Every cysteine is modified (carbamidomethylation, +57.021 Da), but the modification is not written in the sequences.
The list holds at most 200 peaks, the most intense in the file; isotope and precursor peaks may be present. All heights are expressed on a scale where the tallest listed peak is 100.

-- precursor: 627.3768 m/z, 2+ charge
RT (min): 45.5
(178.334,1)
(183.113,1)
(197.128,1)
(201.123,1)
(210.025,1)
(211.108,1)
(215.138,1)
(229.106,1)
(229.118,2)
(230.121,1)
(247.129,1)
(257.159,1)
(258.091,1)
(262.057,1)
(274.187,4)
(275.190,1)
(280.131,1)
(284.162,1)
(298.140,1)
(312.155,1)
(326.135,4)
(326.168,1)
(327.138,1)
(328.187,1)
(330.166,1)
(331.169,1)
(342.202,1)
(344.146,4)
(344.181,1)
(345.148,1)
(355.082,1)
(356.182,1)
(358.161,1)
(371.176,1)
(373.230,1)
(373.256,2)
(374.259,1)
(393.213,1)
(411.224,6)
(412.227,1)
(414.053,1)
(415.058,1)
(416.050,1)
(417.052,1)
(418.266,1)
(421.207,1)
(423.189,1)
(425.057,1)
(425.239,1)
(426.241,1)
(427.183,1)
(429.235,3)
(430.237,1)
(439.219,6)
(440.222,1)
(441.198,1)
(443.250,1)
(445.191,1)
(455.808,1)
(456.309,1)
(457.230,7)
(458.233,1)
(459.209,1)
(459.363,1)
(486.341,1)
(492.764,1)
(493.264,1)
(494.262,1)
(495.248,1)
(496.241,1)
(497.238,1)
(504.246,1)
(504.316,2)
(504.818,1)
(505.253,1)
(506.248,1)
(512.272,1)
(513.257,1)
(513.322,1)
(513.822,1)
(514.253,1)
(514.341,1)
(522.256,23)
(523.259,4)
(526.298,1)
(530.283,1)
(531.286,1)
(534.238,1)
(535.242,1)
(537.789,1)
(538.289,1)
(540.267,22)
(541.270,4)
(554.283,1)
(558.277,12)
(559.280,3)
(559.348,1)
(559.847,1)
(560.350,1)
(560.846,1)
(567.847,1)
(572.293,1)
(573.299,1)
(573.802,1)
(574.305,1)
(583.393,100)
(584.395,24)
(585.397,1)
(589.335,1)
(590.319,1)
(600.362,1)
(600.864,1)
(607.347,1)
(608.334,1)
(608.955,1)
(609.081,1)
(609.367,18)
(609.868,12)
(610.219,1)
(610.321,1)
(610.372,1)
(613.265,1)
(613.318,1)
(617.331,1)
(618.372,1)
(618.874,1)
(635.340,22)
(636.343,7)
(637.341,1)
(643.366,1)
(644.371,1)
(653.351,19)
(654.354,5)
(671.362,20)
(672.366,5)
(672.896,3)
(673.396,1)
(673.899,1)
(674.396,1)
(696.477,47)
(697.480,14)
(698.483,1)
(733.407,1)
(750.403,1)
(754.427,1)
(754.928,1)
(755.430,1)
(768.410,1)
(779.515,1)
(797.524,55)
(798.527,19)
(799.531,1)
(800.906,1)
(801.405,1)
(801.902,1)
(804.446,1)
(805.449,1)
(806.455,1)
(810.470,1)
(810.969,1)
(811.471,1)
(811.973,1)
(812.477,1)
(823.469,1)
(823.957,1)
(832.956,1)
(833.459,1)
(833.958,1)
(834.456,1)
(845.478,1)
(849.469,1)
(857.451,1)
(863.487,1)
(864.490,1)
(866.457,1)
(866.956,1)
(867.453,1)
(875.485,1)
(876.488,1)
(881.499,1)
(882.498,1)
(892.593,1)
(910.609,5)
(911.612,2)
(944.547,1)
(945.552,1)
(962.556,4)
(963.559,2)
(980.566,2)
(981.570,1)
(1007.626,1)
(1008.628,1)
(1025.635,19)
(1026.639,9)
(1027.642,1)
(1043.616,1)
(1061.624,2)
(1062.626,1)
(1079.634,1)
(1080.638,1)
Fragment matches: 274.187 = y2; 373.256 = y3; 486.341 = y4; 583.393 = y5; 696.477 = y6; 797.524 = y7; 910.609 = y8; 455.808 = y8++; 1025.635 = y9; 513.322 = y9++; 229.118 = b2; 344.146 = b3; 457.230 = b4; 558.277 = b5; 671.362 = b6; 768.410 = b7; 881.499 = b8; 980.566 = b9; 1079.634 = b10; 257.159 = y2-NH3; 779.515 = y7-H2O; 892.593 = y8-H2O; 1007.626 = y9-H2O; 504.316 = y9-H2O++; 211.108 = b2-H2O; 326.135 = b3-H2O; 439.219 = b4-H2O; 540.267 = b5-H2O; 653.351 = b6-H2O; 750.403 = b7-H2O; 863.487 = b8-H2O; 962.556 = b9-H2O; 1061.624 = b10-H2O; 201.123 = a2; 429.235 = a4; 530.283 = a5; 643.366 = a6; 618.372 = parent-H2O++; 197.128 = internal-LT-H2O; 215.138 = internal-LT; 312.155 = internal-DLT-H2O; 328.187 = internal-VDL; 330.166 = internal-DLT; 443.250 = internal-DLTL; 230.121 = b2 M+1; 275.190 = y2 M+1; 327.138 = b3-H2O M+1; 331.169 = internal-DLT M+1; 345.148 = b3 M+1; 374.259 = y3 M+1; 430.237 = a4 M+1; 440.222 = b4-H2O M+1; 456.309 = y8++ M+1; 458.233 = b4 M+1; 504.818 = y9-H2O++ M+1; 513.822 = y9++ M+1; 531.286 = a5 M+1; 541.270 = b5-H2O M+1; 559.280 = b5 M+1; 584.395 = y5 M+1; 585.397 = y5 M+2; 618.874 = parent-H2O++ M+1; 644.371 = a6 M+1; 654.354 = b6-H2O M+1; 672.366 = b6 M+1; 697.480 = y6 M+1; 698.483 = y6 M+2; 798.527 = y7 M+1; 799.531 = y7 M+2; 864.490 = b8-H2O M+1; 882.498 = b8 M+1; 911.612 = y8 M+1; 963.559 = b9-H2O M+1; 981.570 = b9 M+1; 1008.628 = y9-H2O M+1; 1026.639 = y9 M+1; 1027.642 = y9 M+2; 1062.626 = b10-H2O M+1; 1080.638 = b10 M+1
Putative peptide: EVDLTLPLVVR, probability 0.99
Formula: C57H100N14O17; Error: -0.0 ppm; Explained intensity: 78%; Cleavages seen: 9 of 10; Protein match: Succinate--CoA ligase [ADP-forming] subunit beta (sucC, P66871); Protein positions: 338-348; Protein's organism: Staphylococcus aureus

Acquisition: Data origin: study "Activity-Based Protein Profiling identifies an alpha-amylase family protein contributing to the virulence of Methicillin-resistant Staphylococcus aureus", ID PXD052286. The biological material was derived from Staphylococcus aureus. Activity-based protein profiling was used to find active retaining glycosidases in methicillin-resistant Staphylococcus aureus as possible drug targets. Live USA300 JE2 cells were labelled with a cocktail of three biotinylated glycosidase probes or with DMSO vehicle, in three biological replicates, and the probe-bound proteins were enriched on streptavidin and identified by LC-MS/MS. Candidate enzymes were then tested by CRISPRi silencing for growth, biofilm formation and virulence. The sample: strain: USA300 JE2; material: cells; medium: tryptic soy agar with 100 mM MgCl2; time: 24 h growth; extract: streptavidin enrichment of probe-labelled proteins. The protein sample was treated with trypsin for digestion. Mass spectrometer LTQ Orbitrap, fragmentation CID.